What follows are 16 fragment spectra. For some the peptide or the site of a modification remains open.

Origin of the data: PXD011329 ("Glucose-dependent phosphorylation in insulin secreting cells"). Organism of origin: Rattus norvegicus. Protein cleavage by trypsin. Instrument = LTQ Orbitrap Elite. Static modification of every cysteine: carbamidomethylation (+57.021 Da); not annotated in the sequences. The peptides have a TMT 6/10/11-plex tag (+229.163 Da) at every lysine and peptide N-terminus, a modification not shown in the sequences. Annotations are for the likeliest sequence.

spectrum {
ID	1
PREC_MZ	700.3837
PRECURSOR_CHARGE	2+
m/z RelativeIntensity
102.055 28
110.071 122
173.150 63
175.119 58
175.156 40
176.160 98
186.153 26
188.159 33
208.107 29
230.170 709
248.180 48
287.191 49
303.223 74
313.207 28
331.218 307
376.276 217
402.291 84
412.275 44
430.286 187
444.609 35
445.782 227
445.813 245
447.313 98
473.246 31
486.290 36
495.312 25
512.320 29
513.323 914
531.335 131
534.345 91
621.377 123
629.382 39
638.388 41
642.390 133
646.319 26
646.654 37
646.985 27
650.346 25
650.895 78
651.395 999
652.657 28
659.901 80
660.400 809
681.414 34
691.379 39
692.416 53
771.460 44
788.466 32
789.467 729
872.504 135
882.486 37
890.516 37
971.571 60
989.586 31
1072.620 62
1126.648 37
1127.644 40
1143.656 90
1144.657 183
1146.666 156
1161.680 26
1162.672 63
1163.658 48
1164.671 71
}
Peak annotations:
651.395: parent-H3PO4++
513.323: b3-H3PO4+
789.467: y6+
230.170: intact tag
331.218: b1+
376.276: y1+
430.286: b2+
872.504: y7-H3PO4+
621.377: y4+
447.313: y2+
534.345: y3+
402.291: a2+
303.223: a1+
971.571: y8-H3PO4+
692.416: y5+
771.460: y6-H2O+
412.275: b2-H2O+
691.379: parent-H2O++
486.290: y8-H3PO4++
681.414: b5-H3PO4+
ID: TVT[Phospho]PASSAK 0.99
Theoretical neutral mass: 1398.7525 Da
Backbone bonds with an ion: 8 of 8
Observed mass: 1398.753 Da

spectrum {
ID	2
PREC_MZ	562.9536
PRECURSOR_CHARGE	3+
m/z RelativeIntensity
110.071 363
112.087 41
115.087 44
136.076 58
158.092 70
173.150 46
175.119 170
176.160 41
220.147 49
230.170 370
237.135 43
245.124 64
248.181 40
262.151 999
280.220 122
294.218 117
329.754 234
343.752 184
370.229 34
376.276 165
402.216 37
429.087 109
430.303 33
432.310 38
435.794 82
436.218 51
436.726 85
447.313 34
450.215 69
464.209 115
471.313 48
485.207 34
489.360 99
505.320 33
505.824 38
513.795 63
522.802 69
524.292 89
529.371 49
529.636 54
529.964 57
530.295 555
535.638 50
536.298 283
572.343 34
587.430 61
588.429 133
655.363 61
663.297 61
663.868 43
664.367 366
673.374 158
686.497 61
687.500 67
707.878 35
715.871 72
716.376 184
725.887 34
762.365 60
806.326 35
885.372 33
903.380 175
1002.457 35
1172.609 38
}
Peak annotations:
262.151: y2+
530.295: parent-H3PO4+++
230.170: intact tag
664.367: b9-H3PO4++
343.752: b2++
903.380: y9-H3PO4+
175.119: y1+
294.218: b1++
464.209: y4+
435.794: b4++
158.092: y1-NH3+
245.124: y2-NH3+
587.430: b1+
686.497: b2+
471.313: b5++
112.087: imm(R-NH3)
505.824: b6-H3PO4++
707.878: b10-H3PO4++
806.326: y8-H3PO4+
1002.457: y10-H3PO4+
ID: KVPSAS[Phospho]DSDSR 0.98
Theoretical neutral mass: 1685.8391 Da
Backbone bonds with an ion: 7 of 10
Observed mass: 1685.839 Da

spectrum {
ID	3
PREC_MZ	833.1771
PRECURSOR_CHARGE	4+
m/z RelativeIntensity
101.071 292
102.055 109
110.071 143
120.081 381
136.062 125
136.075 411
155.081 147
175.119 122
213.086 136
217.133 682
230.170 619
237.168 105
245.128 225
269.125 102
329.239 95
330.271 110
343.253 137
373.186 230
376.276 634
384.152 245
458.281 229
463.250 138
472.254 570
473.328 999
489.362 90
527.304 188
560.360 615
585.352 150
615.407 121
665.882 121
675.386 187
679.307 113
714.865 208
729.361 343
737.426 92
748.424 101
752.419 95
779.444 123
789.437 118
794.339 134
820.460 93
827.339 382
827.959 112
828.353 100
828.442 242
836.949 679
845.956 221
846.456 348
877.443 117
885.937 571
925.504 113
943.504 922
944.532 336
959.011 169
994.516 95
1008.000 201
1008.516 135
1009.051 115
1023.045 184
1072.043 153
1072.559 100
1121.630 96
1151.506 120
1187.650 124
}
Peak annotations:
473.328: y2+
943.504: y7+
217.133: PF-CO internal
836.949: b11-H3PO4++
376.276: y1+
230.170: intact tag
560.360: y3+
885.937: b11++
472.254: y7++
827.339: b5+
120.081: imm(F)
846.456: y6+
729.361: b5-H3PO4+
101.071: imm(Q)
384.152: PGND internal
373.186: PFQ internal
458.281: b2+
245.128: PF internal
714.865: b8++
1008.000: b13++
527.304: b3-H3PO4+
675.386: y4+
1023.045: b14-H3PO4++
959.011: b13-H3PO4++
1072.043: b14++
155.081: PG internal
463.250: y7-H2O++
343.253: b1+
213.086: DP internal
779.444: b10-H3PO4++
665.882: b8-H3PO4++
789.437: y5+
925.504: y7-H2O+
237.168: y2++
269.125: PGN internal
1072.559: y8-H2O+
ID: LDS[Phospho]SDPFKLNDPFQPFPGNDSPK 0.80; alternatively LDSS[Phospho]DPFKLNDPFQPFPGNDSPK 0.15
Observed mass: 3328.679 Da

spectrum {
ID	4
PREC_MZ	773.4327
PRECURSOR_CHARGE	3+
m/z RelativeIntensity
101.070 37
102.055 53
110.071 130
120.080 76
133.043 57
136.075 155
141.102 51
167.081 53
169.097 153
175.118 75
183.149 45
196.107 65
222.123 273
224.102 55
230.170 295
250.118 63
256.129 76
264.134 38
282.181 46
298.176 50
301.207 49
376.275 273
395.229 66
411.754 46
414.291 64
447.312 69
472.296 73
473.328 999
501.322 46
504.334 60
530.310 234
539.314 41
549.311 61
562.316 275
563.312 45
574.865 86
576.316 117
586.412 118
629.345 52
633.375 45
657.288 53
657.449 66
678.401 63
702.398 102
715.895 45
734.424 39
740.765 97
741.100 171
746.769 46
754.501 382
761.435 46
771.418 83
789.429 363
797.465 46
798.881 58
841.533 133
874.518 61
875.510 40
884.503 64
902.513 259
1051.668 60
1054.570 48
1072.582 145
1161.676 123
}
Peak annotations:
473.328: y2+
754.501: y5+
789.429: b7+
230.170: intact tag
376.275: y1+
902.513: b8+
741.100: parent-H3PO4+++ iso1
169.097: PA internal
1072.582: b10-H3PO4+
841.533: y6+
586.412: y3+
702.398: b6+
740.765: parent-H3PO4+++
574.865: y9++
771.418: b7-H2O+
256.129: SPA internal
395.229: PPLS internal
657.449: y4+
414.291: b2+
884.503: b8-H2O+
874.518: a8+
1051.668: y8+
141.102: PA-CO internal
298.176: PLS internal
301.207: b1+
761.435: a7+
501.322: b3+
282.181: PAL internal
ID: ALSSGGSITS[Phospho]PPLSPALPK 0.90; alternatively ALSSGGSIT[Phospho]SPPLSPALPK 0.10
Theoretical neutral mass: 2317.2700 Da
Backbone bonds with an ion: 14 of 18
Observed mass: 2317.276 Da

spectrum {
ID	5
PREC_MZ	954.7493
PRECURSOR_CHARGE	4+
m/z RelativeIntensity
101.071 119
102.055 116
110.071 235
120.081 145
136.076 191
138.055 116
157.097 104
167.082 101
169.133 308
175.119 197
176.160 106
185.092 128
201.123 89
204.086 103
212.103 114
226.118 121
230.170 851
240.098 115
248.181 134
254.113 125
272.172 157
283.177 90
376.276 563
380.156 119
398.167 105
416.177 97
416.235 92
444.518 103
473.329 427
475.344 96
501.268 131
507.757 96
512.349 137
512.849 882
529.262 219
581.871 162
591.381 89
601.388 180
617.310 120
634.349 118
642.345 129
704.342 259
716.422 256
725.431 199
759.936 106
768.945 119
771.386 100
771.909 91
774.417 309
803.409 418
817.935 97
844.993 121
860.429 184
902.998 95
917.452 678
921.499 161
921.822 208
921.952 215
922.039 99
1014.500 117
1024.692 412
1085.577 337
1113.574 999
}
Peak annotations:
1113.574: b10+
512.849: y5++
230.170: intact tag
917.452: b8+
376.276: y1+
473.329: y2+
803.409: b6+
1024.692: y5+
1085.577: a10+
774.417: y10++
704.342: b5+
529.262: PSSSGI internal
725.431: y10-H3PO4++
860.429: b7+
185.092: PS internal
617.310: b4+
768.945: y11-H3PO4++
101.071: imm(Q)
1014.500: b9+
102.055: imm(E)
212.103: GGP internal
157.097: VG internal
167.082: PS-H2O internal
817.935: y11++
416.177: PSSSG internal
416.235: b2+
201.123: LS internal
ID: ADSNSVGGPVPSSSGILEQGLSPGDSS[Phospho]PPKPK 0.70; alternatively ADSNSVGGPVPSSSGILEQGLSPGDS[Phospho]SPPKPK 0.20
Observed mass: 3814.968 Da

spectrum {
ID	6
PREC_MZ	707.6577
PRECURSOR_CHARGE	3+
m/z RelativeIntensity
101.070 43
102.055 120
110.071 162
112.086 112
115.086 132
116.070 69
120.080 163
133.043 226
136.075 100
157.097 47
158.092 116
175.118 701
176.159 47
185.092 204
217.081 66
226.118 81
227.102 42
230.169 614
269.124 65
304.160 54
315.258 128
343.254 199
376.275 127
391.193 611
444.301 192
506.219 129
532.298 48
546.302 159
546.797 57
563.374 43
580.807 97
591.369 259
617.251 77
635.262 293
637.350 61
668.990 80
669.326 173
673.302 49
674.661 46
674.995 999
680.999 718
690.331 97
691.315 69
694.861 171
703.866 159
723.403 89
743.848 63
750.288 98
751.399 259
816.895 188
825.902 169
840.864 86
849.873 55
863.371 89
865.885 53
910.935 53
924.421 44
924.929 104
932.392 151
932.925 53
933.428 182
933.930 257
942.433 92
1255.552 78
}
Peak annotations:
674.995: parent-H3PO4+++
175.118: y1+
230.169: intact tag
391.193: y3+
635.262: y5+
751.399: b4+
591.369: b3+
133.043: imm(C(cam))
185.092: PS internal
343.254: b1+
444.301: b2+
816.895: b12-H3PO4++
694.861: b10-H3PO4++
120.080: imm(F)
932.392: y8-H3PO4+
506.219: y4+
315.258: a1+
102.055: imm(E)
158.092: y1-NH3+
112.086: imm(R-NH3)
924.929: b14-H3PO4++
750.288: y6+
580.807: b8-H3PO4++
863.371: y7+
723.403: a4+
840.864: y14-H3PO4++
617.251: y5-H2O+
217.081: SE internal
743.848: b10++
637.350: b9-H3PO4++
304.160: y2+
865.885: b12++
157.097: PS-CO internal
563.374: a3+
ID: ITFCPSRS[Phospho]LDEDSER 0.95
Theoretical neutral mass: 2119.9448 Da
Backbone bonds with an ion: 11 of 14
Observed mass: 2119.951 Da

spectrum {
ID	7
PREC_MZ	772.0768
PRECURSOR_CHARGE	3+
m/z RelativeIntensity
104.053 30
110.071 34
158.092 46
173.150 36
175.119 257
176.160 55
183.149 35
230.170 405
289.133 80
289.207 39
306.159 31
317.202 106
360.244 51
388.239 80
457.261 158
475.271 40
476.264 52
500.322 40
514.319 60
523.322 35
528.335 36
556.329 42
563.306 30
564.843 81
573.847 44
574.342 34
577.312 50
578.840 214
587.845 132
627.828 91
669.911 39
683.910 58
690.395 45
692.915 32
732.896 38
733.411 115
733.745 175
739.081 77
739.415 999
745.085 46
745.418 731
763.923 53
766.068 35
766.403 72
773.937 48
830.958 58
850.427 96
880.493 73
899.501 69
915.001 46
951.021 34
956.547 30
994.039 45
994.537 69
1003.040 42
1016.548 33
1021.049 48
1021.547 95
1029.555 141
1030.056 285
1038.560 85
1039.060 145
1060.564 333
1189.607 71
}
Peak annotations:
739.415: parent-H3PO4+++
230.170: intact tag
1060.564: y9+
175.119: y1+
578.840: b7-H3PO4++
457.261: b3-H3PO4+
317.202: b1+
850.427: y7+
627.828: b7++
289.133: y2-NH3+
388.239: b2+
880.493: y13++
766.403: parent-NH3+++
1189.607: y10+
899.501: b13-H3PO4++
514.319: b6-H3PO4++
830.958: y12++
683.910: b9-H3PO4++
763.923: b10-H3PO4++
476.264: y4+
360.244: a2+
577.312: y5+
773.937: y11++
158.092: y1-NH3+
915.001: y14-H3PO4++
690.395: y6+
556.329: b4-H3PO4+
289.207: a1+
732.896: b9++
766.068: parent-H2O+++
306.159: y2+
104.053: imm(M)
563.306: b6++
ID: SAS[Phospho]VNKEPICLTGIMR 0.99
Theoretical neutral mass: 2313.1992 Da
Backbone bonds with an ion: 13 of 15
Observed mass: 2313.209 Da

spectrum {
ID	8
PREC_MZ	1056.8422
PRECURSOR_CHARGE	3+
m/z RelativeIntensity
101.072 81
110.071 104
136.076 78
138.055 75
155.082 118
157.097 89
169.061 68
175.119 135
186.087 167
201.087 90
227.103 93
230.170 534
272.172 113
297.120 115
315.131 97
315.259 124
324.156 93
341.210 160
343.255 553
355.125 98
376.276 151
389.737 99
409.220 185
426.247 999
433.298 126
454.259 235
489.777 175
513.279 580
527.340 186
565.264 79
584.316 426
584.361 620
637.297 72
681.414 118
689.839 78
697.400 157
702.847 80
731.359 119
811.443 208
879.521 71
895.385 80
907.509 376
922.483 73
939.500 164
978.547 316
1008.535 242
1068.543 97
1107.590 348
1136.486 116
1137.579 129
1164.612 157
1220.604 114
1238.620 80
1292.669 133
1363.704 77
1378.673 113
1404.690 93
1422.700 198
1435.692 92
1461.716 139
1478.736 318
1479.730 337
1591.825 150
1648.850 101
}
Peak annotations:
426.247: y4+
584.361: b4+
513.279: y5+
343.255: b1+
230.170: intact tag
584.316: y6+
907.509: b7+
1107.590: b9+
1479.730: y15-H3PO4+
1478.736: b13+
978.547: b8+
811.443: y8+
1422.700: y14-H3PO4+
527.340: b3+
409.220: y4-NH3+
186.087: GQ internal
939.500: y9+
1164.612: b10+
697.400: y7+
1591.825: b14+
1461.716: b13-NH3+
175.119: y1+
1292.669: b11+
315.259: a1+
155.082: GP internal
681.414: b5+
297.120: EGQ-H2O internal
272.172: y2+
1648.850: b15+
1068.543: y10+
315.131: EGQ internal
324.156: PPE internal
227.103: PE internal
201.087: EA internal
101.072: imm(Q)
1238.620: y12-H3PO4+
565.264: PSGPPE internal
1363.704: b12+
922.483: y9-NH3+
879.521: a7+
ID: LPSGPPEAEGQADLGPSTS[Phospho]EQNLASPGPR 0.90; alternatively LPSGPPEAEGQADLGPST[Phospho]SEQNLASPGPR 0.05
Theoretical neutral mass: 3167.4975 Da
Backbone bonds with an ion: 22 of 28
Observed mass: 3167.505 Da

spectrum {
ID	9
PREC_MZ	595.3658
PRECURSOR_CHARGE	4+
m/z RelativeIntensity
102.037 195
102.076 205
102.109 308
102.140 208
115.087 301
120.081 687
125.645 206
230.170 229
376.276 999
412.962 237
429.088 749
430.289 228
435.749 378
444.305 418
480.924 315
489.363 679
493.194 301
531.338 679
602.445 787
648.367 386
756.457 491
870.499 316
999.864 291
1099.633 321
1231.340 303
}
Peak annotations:
376.276: y1+
602.445: y3+
489.363: y2+
531.338: b3+
756.457: b5+
444.305: b2+
870.499: b6+
230.170: intact tag
ID: TISPQNIDILQNPLLIK 0.90
Theoretical neutral mass: 2377.4350 Da
Backbone bonds with an ion: 7 of 16
Observed mass: 2377.434 Da

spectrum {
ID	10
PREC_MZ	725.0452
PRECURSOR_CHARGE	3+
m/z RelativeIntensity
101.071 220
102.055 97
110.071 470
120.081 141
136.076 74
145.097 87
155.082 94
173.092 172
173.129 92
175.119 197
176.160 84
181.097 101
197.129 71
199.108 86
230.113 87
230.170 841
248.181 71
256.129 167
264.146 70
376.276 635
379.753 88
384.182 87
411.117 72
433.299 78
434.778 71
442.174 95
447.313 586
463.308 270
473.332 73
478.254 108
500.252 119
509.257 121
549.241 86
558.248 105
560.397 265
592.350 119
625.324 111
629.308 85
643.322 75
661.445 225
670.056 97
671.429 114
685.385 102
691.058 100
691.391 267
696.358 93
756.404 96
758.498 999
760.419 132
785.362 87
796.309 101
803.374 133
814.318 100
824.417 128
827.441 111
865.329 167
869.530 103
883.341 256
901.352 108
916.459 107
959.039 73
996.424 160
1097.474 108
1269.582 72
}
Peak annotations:
758.498: y5+
230.170: intact tag
376.276: y1+
447.313: y2+
560.397: y3+
883.341: b6-H2O+
661.445: y4+
101.071: imm(Q)
996.424: b7-H2O+
803.374: b6-H3PO4+
1097.474: b8-H2O+
901.352: b6+
916.459: b7-H3PO4+
869.530: y6-NH3+
796.309: b5-H2O+
814.318: b5+
102.055: imm(E)
379.753: y5++
629.308: b4-H3PO4+
434.778: y6-H2O++
ID: SES[Phospho]NSSITATQPTLAK 0.80; alternatively S[Phospho]ESNSSITATQPTLAK 0.15
Observed mass: 2172.114 Da

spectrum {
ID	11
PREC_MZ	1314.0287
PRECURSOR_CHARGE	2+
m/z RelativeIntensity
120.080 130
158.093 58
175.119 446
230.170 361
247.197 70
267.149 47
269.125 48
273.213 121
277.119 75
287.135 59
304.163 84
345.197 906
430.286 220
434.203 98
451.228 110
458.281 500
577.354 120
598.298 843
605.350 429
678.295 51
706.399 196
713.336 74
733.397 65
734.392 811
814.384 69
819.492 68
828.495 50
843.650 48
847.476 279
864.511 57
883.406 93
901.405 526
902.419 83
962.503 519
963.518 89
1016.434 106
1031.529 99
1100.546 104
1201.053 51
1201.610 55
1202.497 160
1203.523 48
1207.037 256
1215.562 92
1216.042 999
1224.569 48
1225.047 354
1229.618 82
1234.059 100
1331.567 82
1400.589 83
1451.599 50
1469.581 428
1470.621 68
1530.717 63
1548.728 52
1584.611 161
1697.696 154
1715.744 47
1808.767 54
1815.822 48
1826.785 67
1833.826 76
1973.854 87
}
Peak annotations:
345.197: b1+
598.298: y4+
734.392: b4+
901.405: y7+
962.503: b6+
458.281: b2+
175.119: y1+
605.350: b3+
230.170: intact tag
847.476: b5+
430.286: a2+
706.399: a4+
1202.497: y10+
120.080: imm(F)
577.354: a3+
451.228: y3+
1016.434: y8+
1031.529: b7-H3PO4+
434.203: y3-NH3+
304.163: y2+
277.119: FE internal
287.135: y2-NH3+
158.093: y1-NH3+
ID: DLFELDS[Phospho]S[Phospho]EGEDSTDFFER 0.99
Theoretical neutral mass: 2626.0240 Da
Backbone bonds with an ion: 13 of 18
Observed mass: 2626.043 Da

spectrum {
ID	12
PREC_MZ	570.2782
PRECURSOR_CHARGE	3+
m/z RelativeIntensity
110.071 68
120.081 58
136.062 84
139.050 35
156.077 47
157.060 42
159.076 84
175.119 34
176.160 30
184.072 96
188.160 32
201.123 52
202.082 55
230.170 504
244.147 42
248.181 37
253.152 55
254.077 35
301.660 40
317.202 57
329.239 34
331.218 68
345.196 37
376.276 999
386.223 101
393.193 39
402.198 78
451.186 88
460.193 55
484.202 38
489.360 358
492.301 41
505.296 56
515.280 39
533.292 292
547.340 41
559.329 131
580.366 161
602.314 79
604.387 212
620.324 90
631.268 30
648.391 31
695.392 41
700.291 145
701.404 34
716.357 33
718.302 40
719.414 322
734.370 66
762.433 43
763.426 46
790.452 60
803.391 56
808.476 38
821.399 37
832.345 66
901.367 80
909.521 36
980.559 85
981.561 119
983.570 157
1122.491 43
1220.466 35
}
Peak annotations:
376.276: y1+
230.170: intact tag
489.360: y2+
719.414: y4+
533.292: b3-H3PO4+
604.387: y3+
700.291: b4-H2O+
386.223: b2-H3PO4+
184.072: SN-H2O internal
620.324: b4-H3PO4+
159.076: SA internal
901.367: b6-H2O+
734.370: b5-H3PO4+
832.345: b5+
790.452: y5+
120.081: imm(F)
317.202: b1+
202.082: SN internal
1122.491: b9-H3PO4+
718.302: b4+
484.202: b2+
821.399: b6-H3PO4+
1220.466: b9+
701.404: y4-H2O+
631.268: b3+
ID: SS[Phospho]FSNSADDIK 0.95
Theoretical neutral mass: 1707.8122 Da
Backbone bonds with an ion: 10 of 10
Observed mass: 1707.813 Da

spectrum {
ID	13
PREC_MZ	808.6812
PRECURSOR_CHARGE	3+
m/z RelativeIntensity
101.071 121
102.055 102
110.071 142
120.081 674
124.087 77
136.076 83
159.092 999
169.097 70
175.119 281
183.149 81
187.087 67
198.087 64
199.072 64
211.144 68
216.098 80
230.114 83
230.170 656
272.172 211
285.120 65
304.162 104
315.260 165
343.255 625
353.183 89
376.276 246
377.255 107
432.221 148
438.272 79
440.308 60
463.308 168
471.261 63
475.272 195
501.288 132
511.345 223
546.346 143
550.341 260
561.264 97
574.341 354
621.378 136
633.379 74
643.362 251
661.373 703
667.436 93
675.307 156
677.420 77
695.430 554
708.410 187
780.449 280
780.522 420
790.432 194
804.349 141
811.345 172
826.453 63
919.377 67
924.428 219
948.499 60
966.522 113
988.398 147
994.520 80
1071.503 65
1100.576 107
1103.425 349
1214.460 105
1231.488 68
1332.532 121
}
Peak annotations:
159.092: imm(W)
661.373: b5+
120.081: imm(F)
230.170: intact tag
574.341: b4+
1103.425: y9-H3PO4+
175.119: y1+
643.362: b5-H2O+
475.272: b3+
790.432: b6-H2O+
675.307: y5+
432.221: y3+
988.398: y8-H3PO4+
546.346: a4+
804.349: y6+
101.071: imm(Q)
1332.532: y11-H3PO4+
966.522: a7+
304.162: y2+
102.055: imm(E)
561.264: y4+
230.114: TQ internal
994.520: b7+
633.379: a5+
1231.488: y10-H3PO4+
919.377: y7+
ID: STGVSFWTQDS[Phospho]DENEQER 0.99
Theoretical neutral mass: 2423.0117 Da
Backbone bonds with an ion: 11 of 17
Observed mass: 2423.022 Da

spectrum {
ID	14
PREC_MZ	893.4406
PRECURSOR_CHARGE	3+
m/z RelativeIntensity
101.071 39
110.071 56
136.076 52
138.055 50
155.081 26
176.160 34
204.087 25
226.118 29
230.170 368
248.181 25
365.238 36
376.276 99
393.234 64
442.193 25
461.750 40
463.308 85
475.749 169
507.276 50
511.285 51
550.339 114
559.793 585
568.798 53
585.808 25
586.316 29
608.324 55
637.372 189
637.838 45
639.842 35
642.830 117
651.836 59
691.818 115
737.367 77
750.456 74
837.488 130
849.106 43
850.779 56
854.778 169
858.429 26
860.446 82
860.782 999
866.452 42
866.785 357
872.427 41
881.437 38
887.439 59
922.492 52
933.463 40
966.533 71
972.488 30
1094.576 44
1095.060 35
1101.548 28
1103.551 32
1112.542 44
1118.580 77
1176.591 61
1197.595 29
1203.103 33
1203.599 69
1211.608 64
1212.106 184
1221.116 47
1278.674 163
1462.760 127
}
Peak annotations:
860.782: parent-H3PO4+++
559.793: b8-H3PO4++
230.170: intact tag
637.372: y4+
475.749: b6++
1278.674: y10+
837.488: y6+
1462.760: y12+
691.818: b10-H2O++
550.339: y3+
376.276: y1+
463.308: y2+
737.367: b4+
1118.580: b8-H3PO4+
750.456: y5+
966.533: y7+
393.234: b1+
887.439: parent-H2O+++
651.836: b10-H3PO4++
608.324: b3+
136.076: imm(Y)
922.492: y16-H3PO4++
507.276: b2+
872.427: b14-H3PO4++
933.463: b6-NH3+
101.071: imm(Q)
365.238: a1+
639.842: y10++
972.488: b16-H3PO4++
442.193: PSQE internal
ID: YNTEGRVS[Phospho]PSPSQESLSSSK 0.98
Theoretical neutral mass: 2677.3002 Da
Backbone bonds with an ion: 14 of 19
Observed mass: 2677.300 Da

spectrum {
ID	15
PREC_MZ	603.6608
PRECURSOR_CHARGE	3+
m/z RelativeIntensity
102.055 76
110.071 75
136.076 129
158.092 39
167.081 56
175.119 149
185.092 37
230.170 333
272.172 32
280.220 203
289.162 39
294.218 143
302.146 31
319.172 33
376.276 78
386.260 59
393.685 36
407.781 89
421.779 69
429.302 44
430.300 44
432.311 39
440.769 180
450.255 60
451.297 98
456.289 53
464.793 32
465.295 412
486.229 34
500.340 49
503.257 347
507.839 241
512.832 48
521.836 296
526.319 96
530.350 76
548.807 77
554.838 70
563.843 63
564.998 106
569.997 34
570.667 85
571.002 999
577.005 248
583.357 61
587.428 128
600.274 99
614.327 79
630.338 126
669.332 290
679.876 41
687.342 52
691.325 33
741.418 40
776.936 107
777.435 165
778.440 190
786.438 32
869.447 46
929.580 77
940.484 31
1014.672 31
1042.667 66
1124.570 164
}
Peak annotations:
571.002: parent-H3PO4+++
465.295: b5++
503.257: y5+
230.170: intact tag
521.836: b6++
669.332: y7-H3PO4+
1124.570: y12-H3PO4+
175.119: y1+
294.218: b1++
587.428: b1+
929.580: b5+
421.779: b4++
1042.667: b6+
386.260: b3++
167.081: PS-H2O internal
456.289: b5-H2O++
512.832: b6-H2O++
869.447: y9-H3PO4+
158.092: y1-NH3+
185.092: PS internal
486.229: y5-NH3+
319.172: y3+
940.484: y10-H3PO4+
302.146: y3-NH3+
1014.672: a6+
ID: KPSASLPS[Phospho]PSGSR 0.99
Theoretical neutral mass: 1807.9599 Da
Backbone bonds with an ion: 8 of 12
Observed mass: 1807.961 Da

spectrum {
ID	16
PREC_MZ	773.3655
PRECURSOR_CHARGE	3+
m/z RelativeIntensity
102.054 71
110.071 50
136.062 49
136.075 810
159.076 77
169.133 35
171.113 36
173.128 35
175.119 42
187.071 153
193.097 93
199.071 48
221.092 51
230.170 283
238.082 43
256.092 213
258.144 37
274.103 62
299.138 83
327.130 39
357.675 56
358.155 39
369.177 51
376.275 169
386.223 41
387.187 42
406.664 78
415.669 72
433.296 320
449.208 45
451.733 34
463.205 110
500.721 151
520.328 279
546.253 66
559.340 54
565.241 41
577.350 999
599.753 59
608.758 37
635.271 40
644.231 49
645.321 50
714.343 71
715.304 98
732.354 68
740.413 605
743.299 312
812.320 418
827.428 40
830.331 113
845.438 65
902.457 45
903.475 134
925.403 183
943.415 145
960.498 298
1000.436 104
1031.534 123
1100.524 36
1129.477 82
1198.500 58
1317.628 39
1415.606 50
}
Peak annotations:
577.350: y4+
136.075: imm(Y)
740.413: y5+
812.320: b5-H2O+
433.296: y2+
743.299: b4+
960.498: y7+
230.170: intact tag
520.328: y3+
256.092: GES-H2O internal
925.403: b6-H2O+
376.275: y1+
187.071: GE internal
943.415: b6+
903.475: y6+
1031.534: y8+
830.331: b5+
1000.436: b7+
715.304: a4+
193.097: GY-CO internal
1129.477: b8+
159.076: SA internal
102.054: imm(E)
732.354: b5-H3PO4+
546.253: b3-H3PO4+
845.438: b6-H3PO4+
274.103: GES internal
1198.500: b9-H2O+
559.340: y4-H2O+
221.092: GY internal
1415.606: b12+
645.321: b4-H3PO4+
644.231: b3+
902.457: b7-H3PO4+
387.187: SLGE internal
386.223: b2-H3PO4+
1317.628: b12-H3PO4+
258.144: SLG internal
171.113: LG internal
ID: SS[Phospho]CVSLGESAAGYYGSGK 0.65; alternatively S[Phospho]SCVSLGESAAGYYGSGK 0.35
Observed mass: 2317.075 Da